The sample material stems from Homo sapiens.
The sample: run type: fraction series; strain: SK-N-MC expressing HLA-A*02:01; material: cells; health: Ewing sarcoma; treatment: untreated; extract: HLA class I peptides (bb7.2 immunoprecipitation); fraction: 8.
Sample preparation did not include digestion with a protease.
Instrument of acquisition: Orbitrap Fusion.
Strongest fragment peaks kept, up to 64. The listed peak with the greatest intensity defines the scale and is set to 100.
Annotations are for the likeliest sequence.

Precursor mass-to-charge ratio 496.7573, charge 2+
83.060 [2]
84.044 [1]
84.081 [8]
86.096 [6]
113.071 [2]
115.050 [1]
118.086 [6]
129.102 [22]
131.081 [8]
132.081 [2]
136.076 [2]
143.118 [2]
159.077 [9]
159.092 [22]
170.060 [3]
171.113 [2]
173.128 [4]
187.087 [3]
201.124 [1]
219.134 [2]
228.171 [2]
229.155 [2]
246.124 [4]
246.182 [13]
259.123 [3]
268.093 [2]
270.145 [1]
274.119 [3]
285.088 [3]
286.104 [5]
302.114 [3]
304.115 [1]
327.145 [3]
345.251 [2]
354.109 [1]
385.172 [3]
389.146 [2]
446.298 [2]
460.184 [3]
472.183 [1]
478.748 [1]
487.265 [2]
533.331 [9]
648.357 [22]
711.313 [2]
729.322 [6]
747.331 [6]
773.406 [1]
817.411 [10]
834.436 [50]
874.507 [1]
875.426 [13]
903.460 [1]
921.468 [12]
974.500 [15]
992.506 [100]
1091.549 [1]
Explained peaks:
- 84.081: imm K-NH3
- 118.086: y1
- 131.081: a2
- 159.077: b2
- 159.092: imm W
- 173.128: internal-TV-CO
- 201.124: internal-TV
- 228.171: y2-H2O
- 229.155: y2-NH3
- 246.124: internal-SW-CO
- 246.182: y2
- 274.119: internal-SW
- 286.104: internal-DST-H2O
- 302.114: internal-WD
- 304.115: internal-DST
- 327.145: b3-H2O
- 345.251: y3
- 389.146: internal-SWD
- 446.298: y4
- 460.184: b4
- 533.331: y5
- 648.357: y6
- 729.322: b7-H2O
- 747.331: b7
- 817.411: y7-NH3
- 834.436: y7
- 875.426: b8
- 903.460: y8-H2O
- 921.468: y8
- 992.506: p
Top hit: ASWDSTVKV, probability 99%
Elemental formula: C44H69N11O15 | Calculated monoisotopic mass: 991.4975 Da | Precursor error: +2.6 ppm | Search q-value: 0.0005 | Protein match: Protein FAN (NSMAF, Q92636) | Residues the ladder does not order: none